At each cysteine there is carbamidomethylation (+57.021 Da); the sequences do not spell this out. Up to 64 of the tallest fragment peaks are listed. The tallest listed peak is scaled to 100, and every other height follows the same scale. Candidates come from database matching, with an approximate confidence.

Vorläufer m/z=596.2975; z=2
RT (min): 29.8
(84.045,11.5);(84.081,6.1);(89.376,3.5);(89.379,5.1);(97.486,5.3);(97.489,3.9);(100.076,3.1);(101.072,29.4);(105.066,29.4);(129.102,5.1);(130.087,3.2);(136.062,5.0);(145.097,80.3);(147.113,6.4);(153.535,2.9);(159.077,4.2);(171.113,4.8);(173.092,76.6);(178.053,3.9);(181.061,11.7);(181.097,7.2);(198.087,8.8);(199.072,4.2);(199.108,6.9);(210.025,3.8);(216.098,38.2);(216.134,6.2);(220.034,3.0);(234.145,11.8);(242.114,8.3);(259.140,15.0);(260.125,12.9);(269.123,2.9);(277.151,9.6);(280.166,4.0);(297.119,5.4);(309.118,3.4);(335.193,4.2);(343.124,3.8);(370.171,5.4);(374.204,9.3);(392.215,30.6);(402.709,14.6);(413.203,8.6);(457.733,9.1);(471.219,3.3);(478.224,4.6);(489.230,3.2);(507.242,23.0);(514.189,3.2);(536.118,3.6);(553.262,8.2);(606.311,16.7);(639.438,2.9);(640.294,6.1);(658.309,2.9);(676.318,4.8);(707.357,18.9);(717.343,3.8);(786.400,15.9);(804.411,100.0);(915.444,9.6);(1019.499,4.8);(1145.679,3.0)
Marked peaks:
84.045: immonium Q-NH3
84.081: immonium K-NH3
101.072: immonium Q
129.102: y1-H2O
130.087: y1-NH3
145.097: a2
147.113: y1
159.077: internal AS
171.113: internal PT-CO
173.092: b2
181.097: internal PT-H2O
198.087: internal SQ-H2O
199.108: internal PT
216.098: internal SQ
216.134: y2-H2O
234.145: y2
242.114: b3-H2O
260.125: b3
335.193: y3
370.171: b4-H2O
374.204: y4-H2O
392.215: y4
402.709: y8²⁺
413.203: internal PTVD
457.733: y9-H2O²⁺
489.230: y5-H2O
507.242: y5
606.311: y6
707.357: y7
786.400: y8-H2O
804.411: y8
915.444: y9-NH3
1019.499: y10
Sequence: TASQPTVDGTSK
Estimated confidence: very high
Elemental formula: C48H82N14O21; Monoisotopic mass: 1190.5779 Da; Matched intensity: 77%; Bonds covered: 10 of 11; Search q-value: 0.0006; Observed mass: 1190.580 Da; Specificity: one end was not made by the enzyme

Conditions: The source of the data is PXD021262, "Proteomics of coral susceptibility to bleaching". Sample details: organism: Montipora capitata; material: coral tissue and skeletal matrix. Peptides were generated by digestion with trypsin. Measured on Q Exactive (HCD).